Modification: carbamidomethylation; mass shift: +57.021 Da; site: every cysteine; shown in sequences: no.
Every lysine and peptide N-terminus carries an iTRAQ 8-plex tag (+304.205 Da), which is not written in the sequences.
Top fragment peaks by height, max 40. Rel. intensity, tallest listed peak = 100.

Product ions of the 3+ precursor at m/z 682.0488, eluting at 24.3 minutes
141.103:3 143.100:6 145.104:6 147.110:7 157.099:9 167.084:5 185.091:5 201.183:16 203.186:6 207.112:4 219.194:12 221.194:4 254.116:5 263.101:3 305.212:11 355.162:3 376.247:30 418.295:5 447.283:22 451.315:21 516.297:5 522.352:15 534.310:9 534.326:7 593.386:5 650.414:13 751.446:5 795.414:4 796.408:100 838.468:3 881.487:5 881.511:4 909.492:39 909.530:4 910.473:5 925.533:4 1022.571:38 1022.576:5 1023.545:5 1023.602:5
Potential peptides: {"AASFN[+0.9840]IIPSSTGAAK": 0.98}
Modifications: deamidation on N5
Elemental formula: C77[13C]14H150N22[15N]2O28
Precursor mass error: -10.6 ppm
Matched intensity: 68%
Cleavages seen: 10 of 14
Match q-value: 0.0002
Residues whose order the peaks leave open: F4-N5, P8-T11
Fragment assignments:
185.091	internal PS
263.101	internal FN[+0.9840]
305.212	intact tag
376.247	b1
447.283	b2
451.315	y1
522.352	y2
534.310	b3
593.386	y3
650.414	y4
796.408	b5
909.492	b6
1022.571	y8
1022.576	b7

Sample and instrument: Source species: Arachis hypogaea. Conditions of this sample: run type: fraction series; material: shell; extract: high-pH reversed-phase peptide fraction; itraq channels: mixed treatment conditions. The protease here was trypsin. What were the spectra measured on? TripleTOF 5600.